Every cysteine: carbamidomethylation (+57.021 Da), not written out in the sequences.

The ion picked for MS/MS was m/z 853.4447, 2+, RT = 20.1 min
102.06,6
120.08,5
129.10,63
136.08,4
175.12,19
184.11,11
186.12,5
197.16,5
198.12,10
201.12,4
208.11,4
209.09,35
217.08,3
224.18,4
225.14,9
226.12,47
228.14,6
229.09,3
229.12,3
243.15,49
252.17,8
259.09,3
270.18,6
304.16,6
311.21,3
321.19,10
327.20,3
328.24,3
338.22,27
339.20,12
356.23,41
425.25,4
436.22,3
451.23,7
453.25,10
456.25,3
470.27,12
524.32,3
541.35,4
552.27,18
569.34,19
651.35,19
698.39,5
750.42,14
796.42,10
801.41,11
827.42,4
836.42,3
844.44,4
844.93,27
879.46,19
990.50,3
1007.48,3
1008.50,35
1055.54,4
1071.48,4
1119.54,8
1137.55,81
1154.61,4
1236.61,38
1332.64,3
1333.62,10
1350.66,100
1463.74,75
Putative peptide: NKLNVEEEVVTFER, probability 99%
Mods: none
Error: +3.9 ppm
Intensity explained: 77%
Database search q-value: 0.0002
Neutral mass: 1704.875 Da
Order not shown by the fragments: none
Fragment matches: 175.12 (y1), 304.16 (y2), 451.23 (y3), 651.35 (y5), 750.42 (y6), 879.46 (y7), 1008.50 (y8), 1137.55 (y9), 1236.61 (y10), 1350.66 (y11), 1463.74 (y12), 796.42 (y13^2), 243.15 (b2), 356.23 (b3), 470.27 (b4), 569.34 (b5), 698.39 (b6), 827.42 (b7), 1055.54 (b9), 1154.61 (b10), 990.50 (y8-H2O), 1119.54 (y9-H2O), 1332.64 (y11-H2O), 1333.62 (y11-NH3), 225.14 (b2-H2O), 226.12 (b2-NH3), 338.22 (b3-H2O), 339.20 (b3-NH3), 453.25 (b4-NH3), 328.24 (a3), 541.35 (a5), 844.44 (prec-H2O^2), 844.93 (prec-NH3^2), 201.12 (int VT), 228.14 (int LN), 229.12 (int VE), 259.09 (int EE), 327.20 (int LNV), 102.06 (immonium E), 120.08 (immonium F)

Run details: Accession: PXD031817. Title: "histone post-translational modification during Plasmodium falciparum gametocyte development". The origin of the sample is Plasmodium falciparum 3D7. Sample conditions: strain: 3D7; material: gametocytes; extract: acid-extracted histones, in-gel digest. The proteins were cleaved with trypsin. Instrument used: Q Exactive Plus.